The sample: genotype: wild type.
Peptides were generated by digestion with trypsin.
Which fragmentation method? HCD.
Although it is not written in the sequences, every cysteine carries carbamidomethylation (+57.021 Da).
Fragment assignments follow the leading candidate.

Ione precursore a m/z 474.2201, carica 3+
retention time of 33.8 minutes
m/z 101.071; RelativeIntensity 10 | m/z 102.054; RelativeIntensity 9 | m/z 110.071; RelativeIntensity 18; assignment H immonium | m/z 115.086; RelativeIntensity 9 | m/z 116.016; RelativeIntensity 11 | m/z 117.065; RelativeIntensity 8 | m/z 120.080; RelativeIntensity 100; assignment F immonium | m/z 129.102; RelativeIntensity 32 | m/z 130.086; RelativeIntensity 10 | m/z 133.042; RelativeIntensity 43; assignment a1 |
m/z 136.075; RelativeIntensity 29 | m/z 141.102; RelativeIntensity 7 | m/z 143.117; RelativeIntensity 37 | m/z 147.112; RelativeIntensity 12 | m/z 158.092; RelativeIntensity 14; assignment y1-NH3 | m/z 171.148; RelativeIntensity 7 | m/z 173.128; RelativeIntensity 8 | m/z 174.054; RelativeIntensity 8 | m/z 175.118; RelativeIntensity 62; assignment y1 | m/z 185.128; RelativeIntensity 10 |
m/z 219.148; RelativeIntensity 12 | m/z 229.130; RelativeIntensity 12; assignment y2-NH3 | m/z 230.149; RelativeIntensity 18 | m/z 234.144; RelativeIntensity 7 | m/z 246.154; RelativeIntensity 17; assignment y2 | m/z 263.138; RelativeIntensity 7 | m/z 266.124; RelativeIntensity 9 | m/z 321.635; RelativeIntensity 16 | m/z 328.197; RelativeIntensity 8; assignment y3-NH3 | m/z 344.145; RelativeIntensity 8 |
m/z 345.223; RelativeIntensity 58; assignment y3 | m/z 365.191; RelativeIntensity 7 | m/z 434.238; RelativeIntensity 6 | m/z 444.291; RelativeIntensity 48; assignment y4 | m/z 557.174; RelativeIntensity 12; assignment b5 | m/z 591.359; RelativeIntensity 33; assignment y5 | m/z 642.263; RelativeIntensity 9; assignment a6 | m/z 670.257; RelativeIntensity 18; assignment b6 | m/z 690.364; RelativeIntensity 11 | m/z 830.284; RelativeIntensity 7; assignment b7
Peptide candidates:
1. CSHDGLCFVVAR - very strong
Theoretical neutral mass: 1419.6387 Da; Mass error: -0.2 ppm; Backbone bonds with an ion: 7 of 11; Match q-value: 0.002; Neutral mass: 1419.638 Da; Order taken from the database: C1-G5